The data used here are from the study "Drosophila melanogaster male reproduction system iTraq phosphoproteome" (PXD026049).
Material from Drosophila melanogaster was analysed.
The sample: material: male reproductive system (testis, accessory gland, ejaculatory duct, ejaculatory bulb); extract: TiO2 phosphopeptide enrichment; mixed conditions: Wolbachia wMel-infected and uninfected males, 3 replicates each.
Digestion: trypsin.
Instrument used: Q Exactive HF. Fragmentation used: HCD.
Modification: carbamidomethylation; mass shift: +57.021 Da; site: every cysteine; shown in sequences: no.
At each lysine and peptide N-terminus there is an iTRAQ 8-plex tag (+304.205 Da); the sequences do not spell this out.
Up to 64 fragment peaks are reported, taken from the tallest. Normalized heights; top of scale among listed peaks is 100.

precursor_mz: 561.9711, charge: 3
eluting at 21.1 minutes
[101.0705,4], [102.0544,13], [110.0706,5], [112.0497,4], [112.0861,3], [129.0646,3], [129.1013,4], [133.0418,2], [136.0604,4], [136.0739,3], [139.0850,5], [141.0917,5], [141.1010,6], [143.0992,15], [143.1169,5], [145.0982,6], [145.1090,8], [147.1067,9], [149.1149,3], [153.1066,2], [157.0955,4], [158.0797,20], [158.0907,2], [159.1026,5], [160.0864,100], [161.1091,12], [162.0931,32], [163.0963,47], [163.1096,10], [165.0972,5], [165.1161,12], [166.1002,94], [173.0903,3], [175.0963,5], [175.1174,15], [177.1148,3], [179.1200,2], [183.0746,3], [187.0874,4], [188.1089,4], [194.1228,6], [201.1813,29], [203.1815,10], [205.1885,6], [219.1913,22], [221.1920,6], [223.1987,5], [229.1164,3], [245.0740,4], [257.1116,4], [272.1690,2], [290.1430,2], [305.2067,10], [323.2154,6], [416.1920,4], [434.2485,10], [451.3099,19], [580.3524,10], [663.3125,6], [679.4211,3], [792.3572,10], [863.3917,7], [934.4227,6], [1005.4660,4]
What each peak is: 451.3099 [y1+] | 580.3524 [y2+] | 679.4211 [y3+] | 434.2485 [b1+] | 663.3125 [b4+] | 792.3572 [b5+] | 863.3917 [b6+] | 934.4227 [b7+] | 1005.4660 [b8+] | 102.0544 [immonium E] | 305.2067 [intact tag]
What it could be:
  EGGDEAAAVEK: high
Modified residues: only the fixed ones | Molecular formula: C57[13C]14H118N18[15N]2O26 | Theoretical neutral mass: 1682.8937 Da | Precursor error: -1.3 ppm | Backbone bonds with an ion: 8 of 10 | Protein: A-kinase anchor protein 200 (Akap200, Q9VLL3) | Protein positions: 52-62 | Taxon: Drosophila melanogaster | Order not shown by the fragments: G2-D4